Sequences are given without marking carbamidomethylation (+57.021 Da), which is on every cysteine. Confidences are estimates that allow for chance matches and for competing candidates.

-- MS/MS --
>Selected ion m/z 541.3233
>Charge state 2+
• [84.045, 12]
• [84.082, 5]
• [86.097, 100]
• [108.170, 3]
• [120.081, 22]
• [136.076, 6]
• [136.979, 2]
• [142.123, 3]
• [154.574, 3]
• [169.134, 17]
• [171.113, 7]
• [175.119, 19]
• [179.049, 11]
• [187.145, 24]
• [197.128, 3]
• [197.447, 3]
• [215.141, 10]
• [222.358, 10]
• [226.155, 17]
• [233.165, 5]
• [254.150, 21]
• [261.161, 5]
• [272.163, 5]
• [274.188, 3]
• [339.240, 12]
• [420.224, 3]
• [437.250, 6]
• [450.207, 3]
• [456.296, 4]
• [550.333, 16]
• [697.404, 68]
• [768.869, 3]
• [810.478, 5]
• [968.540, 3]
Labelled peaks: 175.12 = y(1) | 274.19 = y(2) | 437.25 = y(3) | 550.33 = y(4) | 697.40 = y(5) | 810.48 = y(6) | 171.11 = b(2) | 272.16 = b(3) | 420.22 = y(3)-NH3 | 254.15 = b(3)-H2O | 187.15 = TI-CO internal | 197.13 = TI-H2O internal | 215.14 = TI internal | 233.17 = IF-CO internal | 261.16 = IF internal | 86.10 = imm(L/I) | 120.08 = imm(F) | 136.08 = imm(Y)
Possible sequences:
1. LGTIFIYVR, 0.99
Modified residues: none; Molecular formula: C53H84N12O12; Calculated monoisotopic mass: 1080.6332 Da; Precursor mass error: -1.0 ppm; Share of listed intensity explained: 75%; Bond coverage: 7 of 8; Species: Sordaria macrospora; Order taken from the database: L1-G2

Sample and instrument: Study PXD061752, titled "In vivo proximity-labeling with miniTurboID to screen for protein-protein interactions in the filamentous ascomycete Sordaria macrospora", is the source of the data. The sample was obtained from Sordaria macrospora. Experimental condition: material: mycelium, biotin affinity-enriched proteins; medium: Biomalt maize medium. The proteins had been digested by trypsin. MS instrument: Q Exactive HF. Note that fragments of known charge are reported as if singly charged.